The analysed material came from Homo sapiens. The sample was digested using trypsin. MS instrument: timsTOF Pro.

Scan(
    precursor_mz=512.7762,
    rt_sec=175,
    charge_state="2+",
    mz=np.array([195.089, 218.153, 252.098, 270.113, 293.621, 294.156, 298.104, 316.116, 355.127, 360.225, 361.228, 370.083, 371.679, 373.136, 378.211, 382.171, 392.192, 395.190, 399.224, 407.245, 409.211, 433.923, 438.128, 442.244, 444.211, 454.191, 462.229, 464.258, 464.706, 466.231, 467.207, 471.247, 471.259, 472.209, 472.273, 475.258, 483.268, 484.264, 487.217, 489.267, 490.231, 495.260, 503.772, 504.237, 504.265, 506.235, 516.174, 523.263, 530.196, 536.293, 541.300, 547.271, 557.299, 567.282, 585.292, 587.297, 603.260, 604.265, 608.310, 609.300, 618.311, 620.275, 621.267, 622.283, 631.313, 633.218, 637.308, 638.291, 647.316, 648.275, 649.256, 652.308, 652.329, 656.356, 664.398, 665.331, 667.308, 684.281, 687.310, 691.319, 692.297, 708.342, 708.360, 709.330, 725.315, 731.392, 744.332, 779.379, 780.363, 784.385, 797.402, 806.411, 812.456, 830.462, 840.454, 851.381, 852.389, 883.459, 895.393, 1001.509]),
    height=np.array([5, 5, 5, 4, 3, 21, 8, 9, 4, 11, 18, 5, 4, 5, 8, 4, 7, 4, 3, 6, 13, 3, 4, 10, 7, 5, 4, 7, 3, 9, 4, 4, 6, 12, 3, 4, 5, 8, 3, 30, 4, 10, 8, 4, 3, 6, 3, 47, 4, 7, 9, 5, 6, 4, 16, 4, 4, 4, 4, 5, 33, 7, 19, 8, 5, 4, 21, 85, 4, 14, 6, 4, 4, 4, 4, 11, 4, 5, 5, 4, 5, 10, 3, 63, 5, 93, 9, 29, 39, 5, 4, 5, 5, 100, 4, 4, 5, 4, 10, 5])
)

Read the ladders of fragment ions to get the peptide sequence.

The precursor at m/z 512.7762, charge 2+, has a neutral mass of 1023.538 Da.

The y ions, taken from the C-terminus, build up from water plus a proton (19.018):
y? 360.225: +341.207 = an unassigned stretch
y? 489.267: +129.042 = E
y? 618.311: +129.044 = E
y? 731.392: +113.081 = L/I
y? 830.462: +99.070 = V
Delta (MH+ - last y): 194.08 = a gap, perhaps G + H

From the N-terminus, the b series, with one proton (1.007) as its origin:
b2 195.089: +194.082 = a gap, perhaps G + H
b3 294.156: +99.067 = V
b4 407.245: +113.089 = L/I
b5 536.293: +129.048 = E
b6 665.331: +129.038 = E
b? 779.379: +114.048 = a gap consistent with N, or G + G
From the final b ion to the whole peptide (MH+ minus water): 227.16 = a gap, perhaps A + R, or K + V

Sequence with mass gaps: {194.082}VLEE{114.048}{227.16}. Read L as L or I.

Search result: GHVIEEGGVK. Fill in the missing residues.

The gap of 194.082 is GH, calculated 194.080.
The gap of 114.048 is GG, calculated 114.043.
The gap of 227.16 is VK, calculated 227.163.
Whole peptide: calculated 1023.535 Da, measured 1023.538.

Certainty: confident
Identified fragments: 360.23 y4; 489.27 y5; 618.31 y6; 731.39 y7; 830.46 y8; 484.26 y9^2; 195.09 b2; 294.16 b3; 407.25 b4; 536.29 b5; 665.33 b6; 779.38 b8; 471.26 y5-18; 812.46 y8-18; 475.26 y9-18^2; 647.32 b6-18; 503.77 parent-18^2; 504.27 parent-17^2; 298.10 internal EEG-18; 316.12 internal EEG; 373.14 internal EEGG; 471.25 internal VIEE